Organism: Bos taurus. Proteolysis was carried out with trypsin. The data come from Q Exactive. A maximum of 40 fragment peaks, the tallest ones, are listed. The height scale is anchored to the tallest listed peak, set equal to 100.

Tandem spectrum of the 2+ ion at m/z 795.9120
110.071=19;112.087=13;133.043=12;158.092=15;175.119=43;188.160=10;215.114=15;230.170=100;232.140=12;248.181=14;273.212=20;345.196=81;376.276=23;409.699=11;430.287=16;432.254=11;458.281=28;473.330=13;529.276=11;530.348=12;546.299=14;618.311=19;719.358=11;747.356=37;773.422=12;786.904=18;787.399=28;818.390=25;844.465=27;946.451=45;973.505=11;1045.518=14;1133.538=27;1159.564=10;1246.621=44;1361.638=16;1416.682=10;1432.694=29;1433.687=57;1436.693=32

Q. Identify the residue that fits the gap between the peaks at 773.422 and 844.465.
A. The gap is 71.043, which matches alanine (A), residue mass 71.037.

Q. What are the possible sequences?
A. [TMT6plex]-DIC[Carbamidomethyl]EAQVNSLGR
P(correct): 99%

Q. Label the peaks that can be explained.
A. {"112.09": "immonium R-NH3", "133.04": "immonium C(cam)", "158.09": "y1-NH3", "175.12": "y1", "215.11": "y2-NH3", "230.17": "cleaved tag", "232.14": "y2", "345.20": "b1", "430.29": "a2", "432.25": "y4", "458.28": "b2", "529.28": "y5-NH3", "546.30": "y5", "618.31": "b3", "719.36": "a4", "747.36": "b4", "773.42": "y7", "786.90": "precursor-H2O++", "787.40": "precursor-NH3++", "818.39": "b5", "844.47": "y8", "946.45": "b6", "973.51": "y9", "1045.52": "b7", "1133.54": "y10", "1159.56": "b8", "1246.62": "y11"}